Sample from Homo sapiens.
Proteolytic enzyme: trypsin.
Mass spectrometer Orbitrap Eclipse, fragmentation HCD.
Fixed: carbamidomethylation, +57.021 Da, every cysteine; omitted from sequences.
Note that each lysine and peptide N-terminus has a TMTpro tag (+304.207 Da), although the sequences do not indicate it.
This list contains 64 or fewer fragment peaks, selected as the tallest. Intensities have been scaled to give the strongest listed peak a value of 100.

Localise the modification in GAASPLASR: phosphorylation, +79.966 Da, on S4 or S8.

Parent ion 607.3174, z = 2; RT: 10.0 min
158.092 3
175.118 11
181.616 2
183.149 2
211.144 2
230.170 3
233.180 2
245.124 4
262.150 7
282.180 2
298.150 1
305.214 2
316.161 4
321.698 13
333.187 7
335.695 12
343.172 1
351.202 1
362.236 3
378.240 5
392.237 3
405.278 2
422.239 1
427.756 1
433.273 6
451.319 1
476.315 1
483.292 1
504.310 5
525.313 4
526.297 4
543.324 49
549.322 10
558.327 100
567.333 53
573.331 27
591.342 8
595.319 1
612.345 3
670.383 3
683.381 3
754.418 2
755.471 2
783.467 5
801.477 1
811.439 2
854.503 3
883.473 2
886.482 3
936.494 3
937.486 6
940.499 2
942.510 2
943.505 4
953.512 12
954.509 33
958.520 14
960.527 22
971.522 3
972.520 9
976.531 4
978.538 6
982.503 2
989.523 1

Compatible with y2 at 262.150, y3 at 333.187 and y5 at 543.324: S4. Not compatible: S8. S4 is the modified position, so the peptide reads GAAS[Phospho]PLASR.

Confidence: firm, 99%
Matched peaks: 158.092 = y1-17 | 175.118 = y1 | 183.149 = internal PL-28 | 211.144 = internal PL | 245.124 = y2-17 | 262.150 = y2 | 282.180 = internal PLA | 305.214 = whole tag | 316.161 = y3-17 | 333.187 = y3 | 362.236 = b1 | 405.278 = a2 | 433.273 = b2 | 476.315 = a3 | 504.310 = b3 | 525.313 = y5-18 | 526.297 = y5-17 | 543.324 = y5 | 558.327 = parent-98^2 | 573.331 = b4-98 | 612.345 = y6-98 | 670.383 = b5-98 | 683.381 = y7-98 | 754.418 = y8-98 | 783.467 = b6-98 | 854.503 = b7-98